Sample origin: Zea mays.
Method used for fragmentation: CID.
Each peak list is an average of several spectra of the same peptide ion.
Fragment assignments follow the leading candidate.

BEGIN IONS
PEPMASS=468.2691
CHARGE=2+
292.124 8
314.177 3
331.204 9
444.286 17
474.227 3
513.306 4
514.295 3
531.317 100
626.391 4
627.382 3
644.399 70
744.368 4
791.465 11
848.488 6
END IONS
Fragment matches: 331.204 -> y3 +VGR; 444.286 -> y4 +L; 531.317 -> y5 +S; 644.399 -> y6 +L; 791.465 -> y7 +F; 848.488 -> y8 +G; 292.124 -> b3 +SGF; 314.177 -> y3-NH3; 513.306 -> y5-H2O; 514.295 -> y5-NH3; 626.391 -> y6-H2O; 474.227 -> b5-H2O
Top hit: SGFLSLVGR (99%)
Chemical formula: C42H70N12O12
Calculated monoisotopic mass: 934.5236 Da
Matched intensity: 97%
Order taken from the database: V7-R9